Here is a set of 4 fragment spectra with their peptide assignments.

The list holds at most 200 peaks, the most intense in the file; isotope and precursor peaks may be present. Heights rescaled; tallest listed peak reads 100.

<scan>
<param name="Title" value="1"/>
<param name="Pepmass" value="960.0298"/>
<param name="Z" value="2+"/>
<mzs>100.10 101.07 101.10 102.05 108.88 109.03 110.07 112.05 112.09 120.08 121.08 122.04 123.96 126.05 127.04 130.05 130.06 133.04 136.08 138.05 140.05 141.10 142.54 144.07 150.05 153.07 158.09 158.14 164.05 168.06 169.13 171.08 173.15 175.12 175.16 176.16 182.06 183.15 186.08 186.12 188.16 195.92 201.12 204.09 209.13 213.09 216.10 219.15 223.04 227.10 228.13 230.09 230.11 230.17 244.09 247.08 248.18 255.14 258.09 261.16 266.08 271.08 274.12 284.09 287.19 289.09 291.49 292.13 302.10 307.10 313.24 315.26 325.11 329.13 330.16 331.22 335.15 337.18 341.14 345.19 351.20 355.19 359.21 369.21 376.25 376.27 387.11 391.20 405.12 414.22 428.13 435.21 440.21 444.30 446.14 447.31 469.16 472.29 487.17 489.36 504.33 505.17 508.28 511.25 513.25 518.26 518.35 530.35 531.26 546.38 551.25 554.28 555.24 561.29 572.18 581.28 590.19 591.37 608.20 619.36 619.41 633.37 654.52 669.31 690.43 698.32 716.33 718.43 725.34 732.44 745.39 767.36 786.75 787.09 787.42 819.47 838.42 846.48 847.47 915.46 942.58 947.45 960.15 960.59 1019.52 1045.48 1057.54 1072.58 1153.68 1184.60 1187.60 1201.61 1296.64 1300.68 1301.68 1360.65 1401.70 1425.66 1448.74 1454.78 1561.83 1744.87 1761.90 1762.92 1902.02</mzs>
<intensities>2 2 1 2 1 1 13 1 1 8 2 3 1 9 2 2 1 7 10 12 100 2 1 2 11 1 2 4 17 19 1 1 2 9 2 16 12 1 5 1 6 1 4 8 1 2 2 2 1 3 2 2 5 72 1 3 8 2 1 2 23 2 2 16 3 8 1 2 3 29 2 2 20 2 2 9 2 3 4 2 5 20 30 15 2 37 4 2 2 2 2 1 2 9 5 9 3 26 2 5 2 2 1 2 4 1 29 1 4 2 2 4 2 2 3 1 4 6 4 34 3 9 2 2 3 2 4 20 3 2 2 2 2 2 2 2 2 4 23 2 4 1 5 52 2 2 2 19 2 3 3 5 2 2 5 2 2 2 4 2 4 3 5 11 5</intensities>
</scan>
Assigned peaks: 376.27 = y1 +K(tmt) | 447.31 = y2 +A | 518.35 = y3 +A | 633.37 = y4 +D | 732.44 = y5 +V | 846.48 = y6 +N | 1072.58 = y8 +PE | 1201.61 = y9 +E | 1300.68 = y10 +V | 359.21 = b1 +(tmt)-E | 472.29 = b2 +L | 619.36 = b3 +F | 718.43 = b4 +V | 847.47 = b5 +E | 1187.60 = b8 +PEN | 1401.70 = b10 +VD | 1184.60 = y9-NH3 | 331.22 = a1 | 444.30 = a2 | 591.37 = a3 | 690.43 = a4 | 341.14 = PEN internal | 440.21 = PENV internal | 555.24 = PENVD internal | 102.05 = imm E | 120.08 = imm F | 230.17 = intact tag | 121.08 = imm F iso1
ID: (tmt)-ELFVEPENVDAAK(tmt), near certain, 99%
PTMs: a TMT 6/10/11-plex tag on the N-terminus and a TMT 6/10/11-plex tag on K13
Monoisotopic mass: 1918.0453 Da
Precursor error: -0.2 ppm

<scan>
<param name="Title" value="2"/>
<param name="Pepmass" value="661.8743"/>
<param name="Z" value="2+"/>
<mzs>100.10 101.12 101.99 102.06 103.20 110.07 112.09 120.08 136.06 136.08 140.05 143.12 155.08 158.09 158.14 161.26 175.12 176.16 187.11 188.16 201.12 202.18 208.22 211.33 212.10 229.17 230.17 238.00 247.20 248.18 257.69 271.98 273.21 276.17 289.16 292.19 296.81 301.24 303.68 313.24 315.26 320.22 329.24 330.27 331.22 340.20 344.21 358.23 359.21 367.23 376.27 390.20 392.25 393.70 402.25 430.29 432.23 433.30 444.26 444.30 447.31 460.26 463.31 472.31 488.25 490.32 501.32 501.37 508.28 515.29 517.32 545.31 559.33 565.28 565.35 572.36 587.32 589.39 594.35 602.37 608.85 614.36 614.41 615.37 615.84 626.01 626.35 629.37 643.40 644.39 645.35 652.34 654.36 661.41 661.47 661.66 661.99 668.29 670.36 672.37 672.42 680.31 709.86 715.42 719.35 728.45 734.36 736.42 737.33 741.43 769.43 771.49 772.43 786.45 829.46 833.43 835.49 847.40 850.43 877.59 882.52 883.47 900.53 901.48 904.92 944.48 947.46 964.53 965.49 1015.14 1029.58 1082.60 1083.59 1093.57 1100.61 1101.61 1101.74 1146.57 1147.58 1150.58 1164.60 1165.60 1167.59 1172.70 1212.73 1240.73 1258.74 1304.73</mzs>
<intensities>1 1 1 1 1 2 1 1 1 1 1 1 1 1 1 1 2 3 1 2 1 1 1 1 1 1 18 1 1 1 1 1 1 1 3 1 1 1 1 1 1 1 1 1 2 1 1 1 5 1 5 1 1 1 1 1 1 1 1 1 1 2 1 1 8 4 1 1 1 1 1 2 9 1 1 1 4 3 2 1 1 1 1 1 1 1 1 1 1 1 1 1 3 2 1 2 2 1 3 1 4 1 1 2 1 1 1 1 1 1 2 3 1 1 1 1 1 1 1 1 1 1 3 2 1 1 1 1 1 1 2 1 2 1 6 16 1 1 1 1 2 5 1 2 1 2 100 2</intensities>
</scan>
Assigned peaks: 376.27 = y1 +K(tmt) | 490.32 = y2 +N | 589.39 = y3 +V | 736.42 = y4 +M(ox) | 835.49 = y5 +V | 964.53 = y6 +E | 359.21 = b1 +(tmt)-E | 488.25 = b2 +E | 587.32 = b3 +V | 734.36 = b4 +M(ox) | 833.43 = b5 +V | 947.46 = b6 +N | 472.31 = y2-H2O | 572.36 = y3-NH3 | 672.42 = y4-CH4SO | 771.49 = y5-CH4SO | 900.53 = y6-CH4SO | 670.36 = b4-CH4SO | 769.43 = b5-CH4SO | 883.47 = b6-CH4SO | 331.22 = a1 | 460.26 = a2 | 559.33 = a3 | 102.06 = imm E | 230.17 = intact tag
ID: (tmt)-EEVM(ox)VNK(tmt), near certain, 99%
PTMs: a TMT 6/10/11-plex tag on the N-terminus, oxidation on M4 and a TMT 6/10/11-plex tag on K7
Monoisotopic mass: 1321.7317 Da
Precursor error: +1.7 ppm

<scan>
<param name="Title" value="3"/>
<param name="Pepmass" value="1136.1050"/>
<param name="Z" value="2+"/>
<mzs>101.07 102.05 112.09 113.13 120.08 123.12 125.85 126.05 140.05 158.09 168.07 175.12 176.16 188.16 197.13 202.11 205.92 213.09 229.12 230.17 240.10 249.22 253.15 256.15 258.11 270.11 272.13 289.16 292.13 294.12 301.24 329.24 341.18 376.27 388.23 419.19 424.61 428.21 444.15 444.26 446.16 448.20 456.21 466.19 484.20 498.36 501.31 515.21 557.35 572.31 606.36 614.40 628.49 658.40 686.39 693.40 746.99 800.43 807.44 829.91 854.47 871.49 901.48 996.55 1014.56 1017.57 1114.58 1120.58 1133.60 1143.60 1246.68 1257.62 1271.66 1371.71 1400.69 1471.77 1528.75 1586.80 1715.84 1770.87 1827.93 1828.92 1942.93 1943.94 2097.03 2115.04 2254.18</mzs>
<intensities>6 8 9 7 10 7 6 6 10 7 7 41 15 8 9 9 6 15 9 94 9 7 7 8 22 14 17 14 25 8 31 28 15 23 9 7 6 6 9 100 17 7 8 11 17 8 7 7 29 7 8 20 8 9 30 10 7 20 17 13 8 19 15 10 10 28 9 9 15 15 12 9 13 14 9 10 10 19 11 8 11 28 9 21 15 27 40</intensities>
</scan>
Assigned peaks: 175.12 = y1 +R | 289.16 = y2 +N | 388.23 = y3 +V | 501.31 = y4 +L | 614.40 = y5 +L | 871.49 = y7 +QE | 1257.62 = y10 +EQE | 1471.77 = y12 +TL | 1827.93 = y15 +LEN | 329.24 = b1 +(tmt)-V | 444.26 = b2 +D | 557.35 = b3 +L | 686.39 = b4 +E | 800.43 = b5 +N | 901.48 = b6 +T | 1014.56 = b7 +L | 1143.60 = b8 +E | 1271.66 = b9 +Q | 1400.69 = b10 +E | 1528.75 = b11 +Q | 1770.87 = b13 +EL | 158.09 = y1-NH3 | 272.13 = y2-NH3 | 854.47 = y7-NH3 | 996.55 = b7-H2O | 301.24 = a1 | 658.40 = a4 | 515.21 = EQEQ internal | 101.07 = imm Q | 102.05 = imm E | 112.09 = imm R-NH3 | 230.17 = intact tag
ID: (tmt)-VDLENTLEQEQELLVNR, near certain, 99%
PTMs: a TMT 6/10/11-plex tag on the N-terminus
Monoisotopic mass: 2270.1957 Da
Precursor error: -0.1 ppm

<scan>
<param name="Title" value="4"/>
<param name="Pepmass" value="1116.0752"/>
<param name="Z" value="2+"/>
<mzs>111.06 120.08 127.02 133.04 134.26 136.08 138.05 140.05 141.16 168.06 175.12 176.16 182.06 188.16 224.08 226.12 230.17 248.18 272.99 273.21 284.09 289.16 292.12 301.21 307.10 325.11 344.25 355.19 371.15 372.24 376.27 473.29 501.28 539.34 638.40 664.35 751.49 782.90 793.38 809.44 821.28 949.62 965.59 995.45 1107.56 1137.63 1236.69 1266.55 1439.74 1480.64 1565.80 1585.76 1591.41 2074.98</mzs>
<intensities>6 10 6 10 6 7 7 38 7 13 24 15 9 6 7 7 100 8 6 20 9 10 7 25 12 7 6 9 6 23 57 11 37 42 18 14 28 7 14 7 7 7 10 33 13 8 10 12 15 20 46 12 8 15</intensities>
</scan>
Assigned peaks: 376.27 = y1 +K(tmt) | 539.34 = y2 +Y | 638.40 = y3 +V | 751.49 = y4 +L | 965.59 = y6 +VD | 1137.63 = y8 +GD | 1236.69 = y9 +V | 301.21 = b1 +(tmt)-A | 372.24 = b2 +A | 501.28 = b3 +E | 664.35 = b4 +Y | 793.38 = b5 +E | 995.45 = b7 +SD | 1266.55 = b10 +VGD | 1480.64 = b12 +VD | 273.21 = a1 | 344.25 = a2 | 473.29 = a3 | 1107.56 = precursor-NH3++ | 136.08 = imm Y | 230.17 = intact tag
ID: (tmt)-AAEYESDVGDVDLVYK(tmt), near certain, 99%
PTMs: a TMT 6/10/11-plex tag on the N-terminus and a TMT 6/10/11-plex tag on K16
Monoisotopic mass: 2230.1411 Da
Precursor error: -2.3 ppm

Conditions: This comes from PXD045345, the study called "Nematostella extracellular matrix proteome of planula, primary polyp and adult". Biological source: Nematostella vectensis. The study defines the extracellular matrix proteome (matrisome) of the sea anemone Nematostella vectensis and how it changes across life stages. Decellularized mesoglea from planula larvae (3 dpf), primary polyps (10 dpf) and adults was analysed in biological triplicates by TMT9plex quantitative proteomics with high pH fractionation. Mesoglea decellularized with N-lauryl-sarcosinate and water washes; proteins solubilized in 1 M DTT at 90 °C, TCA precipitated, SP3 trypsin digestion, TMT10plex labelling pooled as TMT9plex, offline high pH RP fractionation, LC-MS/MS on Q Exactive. The digestion used trypsin. Acquired on Q Exactive.